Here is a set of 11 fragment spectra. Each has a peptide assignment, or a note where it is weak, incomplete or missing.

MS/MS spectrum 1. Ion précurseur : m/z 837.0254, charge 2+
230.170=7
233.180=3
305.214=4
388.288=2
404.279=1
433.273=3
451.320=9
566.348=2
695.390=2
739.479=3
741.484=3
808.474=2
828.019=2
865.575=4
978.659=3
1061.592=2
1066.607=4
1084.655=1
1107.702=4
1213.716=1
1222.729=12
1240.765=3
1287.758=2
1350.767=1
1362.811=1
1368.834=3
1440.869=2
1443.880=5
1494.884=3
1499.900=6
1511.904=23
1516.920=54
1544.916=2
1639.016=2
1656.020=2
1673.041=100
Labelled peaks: 1673.041 is p, 1222.729 is b6, 451.320 is y1, 1107.702 is b5, 305.214 is whole tag, 865.575 is b3, 1240.765 is y5, 433.273 is b2, 978.659 is b4, 566.348 is y2, 808.474 is y4, 695.390 is y3, 828.019 is p-H2O 2+
Proposed sequence: (tmtpro)-AGK(tmtpro)LEDK(tmtpro), long shot; else (tmtpro)-AGK(tmtpro)LDEK(tmtpro), long shot; else (tmtpro)-AGK(tmtpro)IDEK(tmtpro), long shot

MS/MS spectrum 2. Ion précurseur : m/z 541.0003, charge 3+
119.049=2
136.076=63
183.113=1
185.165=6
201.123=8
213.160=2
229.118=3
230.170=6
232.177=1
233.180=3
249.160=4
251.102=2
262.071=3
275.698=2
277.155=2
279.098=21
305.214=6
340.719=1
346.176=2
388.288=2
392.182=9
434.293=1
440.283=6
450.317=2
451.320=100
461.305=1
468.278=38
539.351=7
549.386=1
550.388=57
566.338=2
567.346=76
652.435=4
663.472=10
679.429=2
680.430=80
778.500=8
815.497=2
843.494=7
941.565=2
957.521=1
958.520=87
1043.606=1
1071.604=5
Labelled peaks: 451.320 is y1, 958.520 is b5, 680.430 is b3, 567.346 is b2, 136.076 is Imm-Y, 550.388 is y2, 468.278 is b1, 279.098 is int YD, 663.472 is y3, 392.182 is int LYD, 201.123 is int DL-CO, 778.500 is y4, 843.494 is b4, 539.351 is a2, 305.214 is whole tag, 440.283 is a1, 185.165 is int VL-CO, 1071.604 is b6, 652.435 is a3, 249.160 is int LY-CO, 229.118 is int DL, 815.497 is a4, 251.102 is int YD-CO, 277.155 is int LY, 275.698 is y2 2+, 213.160 is int VL, 941.565 is y5, 434.293 is y1-NH3, 1043.606 is a6
Proposed sequence: (tmtpro)-YVLYDLVK(tmtpro), near certain
Matched intensity: 95%

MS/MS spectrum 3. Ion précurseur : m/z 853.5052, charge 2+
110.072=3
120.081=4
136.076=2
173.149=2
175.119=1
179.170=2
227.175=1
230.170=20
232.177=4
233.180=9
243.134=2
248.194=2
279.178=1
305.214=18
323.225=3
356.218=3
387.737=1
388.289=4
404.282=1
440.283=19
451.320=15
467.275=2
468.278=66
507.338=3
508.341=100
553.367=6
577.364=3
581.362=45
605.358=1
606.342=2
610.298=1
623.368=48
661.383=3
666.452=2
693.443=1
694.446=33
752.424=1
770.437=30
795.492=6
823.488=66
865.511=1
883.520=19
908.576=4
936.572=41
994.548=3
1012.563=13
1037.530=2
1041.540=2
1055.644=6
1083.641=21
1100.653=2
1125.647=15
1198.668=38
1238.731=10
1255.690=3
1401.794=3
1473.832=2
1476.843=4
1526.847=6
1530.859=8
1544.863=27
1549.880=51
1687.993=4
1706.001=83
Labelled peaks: 508.341 is y2, 1706.001 is p, 468.278 is b1, 823.488 is b4, 623.368 is y3, 581.362 is b2, 936.572 is b5, 1198.668 is b7, 694.446 is b3, 770.437 is y4, 1083.641 is b6, 440.283 is a1, 883.520 is y5, 305.214 is whole tag, 1125.647 is y7, 451.320 is y1, 1012.563 is y6, 1238.731 is y8, 553.367 is a2, 1055.644 is a6, 795.492 is a4, 908.576 is a5, 120.081 is Imm-F, 1255.690 is b8, 994.548 is y6-H2O, 356.218 is int ILE, 666.452 is a3, 606.342 is y3-NH3, 243.134 is int LE, 136.076 is Imm-Y, 605.358 is y3-H2O, 752.424 is y4-H2O, 227.175 is int IL, 865.511 is y5-H2O
Proposed sequence: (tmtpro)-YILELFDGK(tmtpro), near certain
Matched intensity: 80%

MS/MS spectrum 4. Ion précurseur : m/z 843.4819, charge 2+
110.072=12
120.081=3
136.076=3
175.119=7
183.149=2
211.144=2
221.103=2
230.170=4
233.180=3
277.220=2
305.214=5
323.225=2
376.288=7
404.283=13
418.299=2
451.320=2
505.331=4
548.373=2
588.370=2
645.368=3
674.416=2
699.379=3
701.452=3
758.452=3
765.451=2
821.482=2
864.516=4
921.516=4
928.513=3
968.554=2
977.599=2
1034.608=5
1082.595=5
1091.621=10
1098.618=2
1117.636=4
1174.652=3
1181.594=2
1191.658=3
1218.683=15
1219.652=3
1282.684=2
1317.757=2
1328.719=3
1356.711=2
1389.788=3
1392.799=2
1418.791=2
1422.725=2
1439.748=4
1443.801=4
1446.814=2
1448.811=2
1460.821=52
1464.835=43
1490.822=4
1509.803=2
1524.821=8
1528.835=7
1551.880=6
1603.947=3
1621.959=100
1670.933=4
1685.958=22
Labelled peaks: 1685.958 is p, 1218.683 is y11-CH4SO, 404.283 is b1, 376.288 is a1, 175.119 is y1, 305.214 is whole tag, 1034.608 is y9, 921.516 is y8, 1117.636 is y10-CH4SO, 864.516 is b5-CH4SO, 505.331 is b2, 928.513 is b5, 701.452 is b4-CH4SO, 645.368 is y6, 758.452 is y7, 136.076 is Imm-Y, 765.451 is b4, 977.599 is b6-CH4SO, 1282.684 is y11, 588.370 is b3-CH4SO, 1098.618 is b7
Proposed sequence: (tmtpro)-VTM(ox)LYLGLSNVR, very likely
Matched intensity: 26%

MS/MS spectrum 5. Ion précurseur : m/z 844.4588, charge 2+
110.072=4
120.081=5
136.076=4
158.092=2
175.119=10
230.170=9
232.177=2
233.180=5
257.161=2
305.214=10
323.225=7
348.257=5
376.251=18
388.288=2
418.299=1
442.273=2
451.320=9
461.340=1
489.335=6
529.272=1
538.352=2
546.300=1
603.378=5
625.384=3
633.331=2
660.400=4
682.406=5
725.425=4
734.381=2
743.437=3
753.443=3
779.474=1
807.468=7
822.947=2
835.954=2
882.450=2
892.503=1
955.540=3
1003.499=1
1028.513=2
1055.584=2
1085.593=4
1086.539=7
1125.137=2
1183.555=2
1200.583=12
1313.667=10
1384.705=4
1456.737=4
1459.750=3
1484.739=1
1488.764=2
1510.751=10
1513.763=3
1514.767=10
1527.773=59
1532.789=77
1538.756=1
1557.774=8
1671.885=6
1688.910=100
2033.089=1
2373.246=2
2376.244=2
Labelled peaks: 376.251 is b1, 175.119 is y1, 305.214 is whole tag, 807.468 is b5, 489.335 is b2, 120.081 is Imm-F, 348.257 is a1, 603.378 is b3, 660.400 is b4, 633.331 is y6, 734.381 is y7, 1055.584 is b7, 1028.513 is y9, 158.092 is y1-NH3, 257.161 is y2-NH3, 461.340 is a2, 779.474 is a5, 546.300 is y5, 529.272 is y5-NH3
Proposed sequence: (tmtpro)-AINGFFTSNSAVR, near certain
Matched intensity: 18%

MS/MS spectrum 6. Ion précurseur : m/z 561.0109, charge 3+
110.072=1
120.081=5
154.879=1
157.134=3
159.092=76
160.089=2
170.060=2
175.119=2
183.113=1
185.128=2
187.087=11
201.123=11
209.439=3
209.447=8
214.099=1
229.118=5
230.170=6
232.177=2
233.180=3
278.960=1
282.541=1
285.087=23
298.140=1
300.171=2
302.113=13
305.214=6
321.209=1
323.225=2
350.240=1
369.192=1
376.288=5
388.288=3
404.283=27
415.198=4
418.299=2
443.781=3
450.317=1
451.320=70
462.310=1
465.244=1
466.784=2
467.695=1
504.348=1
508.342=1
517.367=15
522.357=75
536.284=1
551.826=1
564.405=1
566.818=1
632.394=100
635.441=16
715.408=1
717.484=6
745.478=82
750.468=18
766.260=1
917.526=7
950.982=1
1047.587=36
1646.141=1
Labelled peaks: 632.394 is b3, 745.478 is b4, 159.092 is Imm-W, 522.357 is y2, 451.320 is y1, 404.283 is b1, 750.468 is y4, 635.441 is y3, 517.367 is b2, 302.113 is int WD, 201.123 is int ID-CO, 717.484 is a4, 305.214 is whole tag, 229.118 is int ID, 376.288 is a1, 415.198 is int DLW, 157.134 is int LA-CO, 185.128 is int LA, 300.171 is int LW, 504.348 is y2-H2O
Proposed sequence: (tmtpro)-VIDLWDLAK(tmtpro), near certain
Matched intensity: 78%

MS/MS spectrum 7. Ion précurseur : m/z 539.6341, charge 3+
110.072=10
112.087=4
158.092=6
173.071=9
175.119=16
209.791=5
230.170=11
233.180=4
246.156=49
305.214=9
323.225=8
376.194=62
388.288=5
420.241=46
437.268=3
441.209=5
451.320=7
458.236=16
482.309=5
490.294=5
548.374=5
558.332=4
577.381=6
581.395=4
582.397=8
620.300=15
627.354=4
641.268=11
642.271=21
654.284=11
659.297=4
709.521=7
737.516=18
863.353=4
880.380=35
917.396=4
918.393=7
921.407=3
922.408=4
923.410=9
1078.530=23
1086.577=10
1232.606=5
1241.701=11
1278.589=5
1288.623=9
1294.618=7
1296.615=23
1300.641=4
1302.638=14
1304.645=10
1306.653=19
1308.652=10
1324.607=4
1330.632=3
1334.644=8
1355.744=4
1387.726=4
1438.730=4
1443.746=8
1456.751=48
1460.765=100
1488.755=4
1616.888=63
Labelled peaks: 1616.888 is p, 376.194 is y4, 880.380 is y8, 737.516 is b1, 175.119 is y1, 654.284 is y6, 1241.701 is b5, 305.214 is whole tag, 709.521 is a1, 158.092 is y1-NH3, 482.309 is b3 2+, 863.353 is y8-NH3, 1355.744 is b7, 112.087 is Imm-R-NH3
Proposed sequence: (tmtpro)-K(tmtpro)PEYDGGSR, near certain
Matched intensity: 29%

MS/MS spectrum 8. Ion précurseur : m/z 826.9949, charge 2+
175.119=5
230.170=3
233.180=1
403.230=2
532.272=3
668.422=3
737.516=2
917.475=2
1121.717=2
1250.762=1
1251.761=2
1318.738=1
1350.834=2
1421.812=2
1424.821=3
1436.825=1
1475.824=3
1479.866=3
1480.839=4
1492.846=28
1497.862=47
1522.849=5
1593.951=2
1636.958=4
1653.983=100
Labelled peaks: 175.119 is y1, 532.272 is y4, 1121.717 is b5, 403.230 is y3, 737.516 is b1, 1250.762 is b6
Proposed sequence: (tmtpro)-K(tmtpro)AALEEVER, very likely
Matched intensity: 7%

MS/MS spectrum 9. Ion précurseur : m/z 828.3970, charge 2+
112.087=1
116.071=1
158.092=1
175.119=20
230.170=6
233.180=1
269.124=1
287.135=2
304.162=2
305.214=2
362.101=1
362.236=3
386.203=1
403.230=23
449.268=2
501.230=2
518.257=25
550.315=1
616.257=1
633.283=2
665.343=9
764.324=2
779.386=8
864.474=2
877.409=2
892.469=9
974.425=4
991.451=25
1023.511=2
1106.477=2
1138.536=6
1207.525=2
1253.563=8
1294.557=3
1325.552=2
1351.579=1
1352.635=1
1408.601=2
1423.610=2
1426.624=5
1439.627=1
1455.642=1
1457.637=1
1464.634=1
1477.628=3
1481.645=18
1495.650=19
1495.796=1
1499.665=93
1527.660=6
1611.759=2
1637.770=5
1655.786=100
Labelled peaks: 1655.786 is p, 518.257 is y4, 991.451 is y8, 403.230 is y3, 175.119 is y1, 665.343 is b4, 892.469 is b6, 779.386 is b5, 1253.563 is b9, 1138.536 is b8, 974.425 is y8-NH3, 362.236 is b1, 1294.557 is y11, 633.283 is y5, 877.409 is y7, 449.268 is b2, 764.324 is y6, 1106.477 is y9, 287.135 is y2-NH3, 1023.511 is b7, 305.214 is whole tag, 304.162 is y2, 1207.525 is y10, 501.230 is y4-NH3, 864.474 is a6, 158.092 is y1-NH3, 362.101 is int MDD, 112.087 is Imm-R-NH3, 1352.635 is b10, 550.315 is b3, 386.203 is y3-NH3, 616.257 is y5-NH3
Proposed sequence: (tmtpro)-GSTDNLMDDVER, near certain
Matched intensity: 61%

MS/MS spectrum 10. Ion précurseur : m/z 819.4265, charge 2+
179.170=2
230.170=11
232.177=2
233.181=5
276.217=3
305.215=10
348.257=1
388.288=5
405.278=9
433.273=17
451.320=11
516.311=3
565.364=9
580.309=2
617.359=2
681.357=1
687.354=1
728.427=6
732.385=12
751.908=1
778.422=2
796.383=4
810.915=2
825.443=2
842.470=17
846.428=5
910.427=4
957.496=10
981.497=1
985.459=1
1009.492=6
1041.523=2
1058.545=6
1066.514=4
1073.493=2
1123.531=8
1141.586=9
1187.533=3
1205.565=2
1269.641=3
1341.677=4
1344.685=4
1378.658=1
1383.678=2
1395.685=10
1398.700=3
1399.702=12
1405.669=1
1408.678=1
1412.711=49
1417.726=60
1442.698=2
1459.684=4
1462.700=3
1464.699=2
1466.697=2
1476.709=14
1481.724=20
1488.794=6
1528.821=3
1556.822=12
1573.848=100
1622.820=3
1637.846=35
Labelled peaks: 1637.846 is p, 842.470 is y4, 433.273 is b1, 732.385 is b4-CH4SO, 451.320 is y1, 305.215 is whole tag, 957.496 is y5, 565.364 is y2, 1141.586 is y7-CH4SO, 405.278 is a1, 1123.531 is b7-CH4SO, 728.427 is y3, 1058.545 is y6, 1009.492 is b6-CH4SO, 846.428 is b5-CH4SO, 796.383 is b4, 910.427 is b5, 516.311 is b2-CH4SO, 1187.533 is b7, 580.309 is b2, 1073.493 is b6, 825.443 is y4-NH3, 810.915 is p-NH3 2+, 617.359 is b3-CH4SO, 1041.523 is y6-NH3, 681.357 is b3
Proposed sequence: (tmtpro)-QM(ox)TDNYNK(tmtpro), near certain
Matched intensity: 35%

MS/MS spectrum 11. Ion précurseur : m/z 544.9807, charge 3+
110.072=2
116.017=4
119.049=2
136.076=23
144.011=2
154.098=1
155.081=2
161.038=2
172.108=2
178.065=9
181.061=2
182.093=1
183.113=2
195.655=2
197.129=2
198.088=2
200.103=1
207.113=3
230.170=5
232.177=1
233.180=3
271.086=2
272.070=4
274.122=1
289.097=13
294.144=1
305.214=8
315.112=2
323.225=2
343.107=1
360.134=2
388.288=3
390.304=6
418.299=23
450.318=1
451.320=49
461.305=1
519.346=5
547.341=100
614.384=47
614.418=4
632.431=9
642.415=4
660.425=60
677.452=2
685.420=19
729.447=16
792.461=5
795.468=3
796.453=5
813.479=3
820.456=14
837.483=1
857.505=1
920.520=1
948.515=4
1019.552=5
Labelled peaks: 547.341 is b2, 660.425 is b3, 451.320 is y1, 614.384 is y2, 136.076 is Imm-Y, 418.299 is b1, 685.420 is y3, 820.456 is b4, 289.097 is int C(cam)Q, 632.431 is a3, 305.214 is whole tag, 390.304 is a1, 796.453 is y4-NH3, 519.346 is a2, 1019.552 is b6, 792.461 is a4, 948.515 is b5, 642.415 is b3-H2O, 813.479 is y4, 795.468 is y4-H2O, 172.108 is int QA-CO, 360.134 is int C(cam)QA, 200.103 is int QA, 274.122 is int IC(cam), 920.520 is a5
Proposed sequence: (tmtpro)-IEIC(cam)QAYK(tmtpro), near certain
Matched intensity: 83%

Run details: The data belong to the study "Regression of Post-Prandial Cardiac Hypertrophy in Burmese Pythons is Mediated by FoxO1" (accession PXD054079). Species: Python bivittatus. Protein digestion was performed with trypsin. Spectra were acquired on Q Exactive HF-X. Peaks come from MaxQuant's processed lists, in which most multiply charged fragments are given as 1+.